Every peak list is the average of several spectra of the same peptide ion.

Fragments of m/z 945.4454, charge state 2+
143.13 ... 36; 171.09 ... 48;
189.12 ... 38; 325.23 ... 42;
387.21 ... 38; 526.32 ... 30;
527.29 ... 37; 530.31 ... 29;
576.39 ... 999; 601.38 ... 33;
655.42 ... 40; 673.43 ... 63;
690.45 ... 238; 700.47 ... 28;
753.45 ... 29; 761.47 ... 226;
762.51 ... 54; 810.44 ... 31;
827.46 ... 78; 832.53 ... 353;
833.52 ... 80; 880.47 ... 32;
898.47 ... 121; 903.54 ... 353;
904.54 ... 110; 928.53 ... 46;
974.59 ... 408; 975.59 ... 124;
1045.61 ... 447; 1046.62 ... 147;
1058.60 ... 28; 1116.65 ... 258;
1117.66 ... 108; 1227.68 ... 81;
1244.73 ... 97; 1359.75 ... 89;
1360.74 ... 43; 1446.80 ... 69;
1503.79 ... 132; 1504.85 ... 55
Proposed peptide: SEGLGSDQAAAAAANPGSTSK (very strong)
Elemental formula: C75H124N24O33 | Calculated mass: 1888.8763 Da | Matched intensity: 91%
Fragment annotation:
- y6, 576.39
- y7, 690.45
- y8, 761.47
- y9, 832.53
- y10, 903.54
- y11, 974.59
- y12, 1045.61
- y13, 1116.65
- y14, 1244.73
- y15, 1359.75
- y16, 1446.80
- y17, 1503.79
- b4, 387.21
- b12, 1058.60
- y7-17, 673.43
- y14-17, 1227.68
- b9-18, 827.46
- b10-18, 898.47
- a2, 189.12
- y8 M+1, 762.51
- y9 M+1, 833.52
- y10 M+1, 904.54
- y11 M+1, 975.59
- y12 M+1, 1046.62
- y13 M+1, 1117.66
- y15 M+1, 1360.74
- y17 M+1, 1504.85

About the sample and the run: The sample analysed here came from Zea mays. The technique used to fragment the peptides was HCD. Expect fragment mass errors of up to 0.5 m/z.